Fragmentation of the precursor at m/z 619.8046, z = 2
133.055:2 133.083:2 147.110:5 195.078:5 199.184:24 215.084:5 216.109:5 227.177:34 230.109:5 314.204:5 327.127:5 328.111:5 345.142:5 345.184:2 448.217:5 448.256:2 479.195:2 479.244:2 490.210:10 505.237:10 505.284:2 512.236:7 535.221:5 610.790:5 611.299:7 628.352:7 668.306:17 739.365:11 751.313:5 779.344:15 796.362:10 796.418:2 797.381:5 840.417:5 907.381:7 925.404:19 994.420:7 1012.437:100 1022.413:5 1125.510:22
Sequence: ILSEQYGWDK
Reliability: 0.99
Not ruled out: none
PTMs: none
Monoisotopic mass: 1237.5979 Da
Precursor error: -2.6 ppm
Matched intensity: 73%
Bond coverage: 7 of 9
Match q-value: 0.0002
Order taken from the database: W8-K10
Assigned peaks: 448.217 [y3+] | 505.237 [y4+] | 668.306 [y5+] | 796.362 [y6+] | 925.404 [y7+] | 1012.437 [y8+] | 1125.510 [y9+] | 227.177 [b2+] | 314.204 [b3+] | 779.344 [y6-NH3+] | 907.381 [y7-H2O+] | 994.420 [y8-H2O+] | 199.184 [a2+] | 610.790 [prec-H2O++] | 611.299 [prec-NH3++] | 327.127 [internal SEQ-H2O] | 345.142 [internal SEQ]

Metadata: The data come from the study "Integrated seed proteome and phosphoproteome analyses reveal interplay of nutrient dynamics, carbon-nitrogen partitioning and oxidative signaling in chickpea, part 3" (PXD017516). The sample material stems from Cicer arietinum. The sample: material: seed; extract: TiO2 phosphopeptide enrichment. Cleaved with trypsin. Instrument used: TripleTOF 6600.